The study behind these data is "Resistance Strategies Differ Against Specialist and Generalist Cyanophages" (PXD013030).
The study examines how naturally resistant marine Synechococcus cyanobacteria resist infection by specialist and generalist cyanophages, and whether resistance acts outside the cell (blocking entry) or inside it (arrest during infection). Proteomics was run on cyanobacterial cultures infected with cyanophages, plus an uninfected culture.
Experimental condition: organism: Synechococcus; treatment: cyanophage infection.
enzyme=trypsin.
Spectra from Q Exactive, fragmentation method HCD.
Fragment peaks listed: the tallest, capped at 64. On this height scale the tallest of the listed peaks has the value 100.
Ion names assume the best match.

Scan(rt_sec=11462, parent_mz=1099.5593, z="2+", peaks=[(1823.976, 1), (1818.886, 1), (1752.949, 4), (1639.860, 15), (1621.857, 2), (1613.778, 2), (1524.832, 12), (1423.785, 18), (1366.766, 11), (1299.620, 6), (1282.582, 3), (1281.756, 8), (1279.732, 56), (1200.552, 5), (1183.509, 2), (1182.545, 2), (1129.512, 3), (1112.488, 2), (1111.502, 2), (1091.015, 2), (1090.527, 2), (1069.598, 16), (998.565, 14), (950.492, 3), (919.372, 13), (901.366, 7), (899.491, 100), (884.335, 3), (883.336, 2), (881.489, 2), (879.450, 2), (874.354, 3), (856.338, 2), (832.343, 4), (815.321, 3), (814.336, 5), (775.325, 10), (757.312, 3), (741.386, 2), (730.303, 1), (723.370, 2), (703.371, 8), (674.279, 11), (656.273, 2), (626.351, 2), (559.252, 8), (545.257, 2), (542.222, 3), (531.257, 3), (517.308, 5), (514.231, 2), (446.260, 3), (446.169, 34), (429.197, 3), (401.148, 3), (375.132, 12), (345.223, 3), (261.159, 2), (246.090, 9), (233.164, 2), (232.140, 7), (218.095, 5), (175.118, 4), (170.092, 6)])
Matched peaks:
175.118 → y1 +R
232.140 → y2 +G
345.223 → y3 +L
517.308 → y5 +AT
703.371 → y7 +GE
899.491 → y9 +PV
998.565 → y10 +V
1069.598 → y11 +A
1279.732 → y13 +PI
1366.766 → y14 +S
1423.785 → y15 +G
1524.832 → y16 +T
1639.860 → y17 +D
1752.949 → y18 +L
1823.976 → y19 +A
246.090 → b2 +GM[+57.0215]
375.132 → b3 +E
446.169 → b4 +A
559.252 → b5 +L
674.279 → b6 +D
775.325 → b7 +T
832.343 → b8 +G
919.372 → b9 +S
1129.512 → b11 +PI
1200.552 → b12 +A
1299.620 → b13 +V
881.489 → y9-H2O
1621.857 → y17-H2O
656.273 → b6-H2O
757.312 → b7-H2O
814.336 → b8-H2O
901.366 → b9-H2O
1111.502 → b11-H2O
1182.545 → b12-H2O
218.095 → a2
531.257 → a5
429.197 → internal EALD
Sequence: GM[+57.0215]EALDTGSPIAVPVGEATLGR
Probability: 0.40
Other possibilities: [+57.0215]-GMEALDTGSPIAVPVGEATLGR - 0.20
Positional isomers that this scan does not fully resolve.
Precursor neutral mass: 2197.104 Da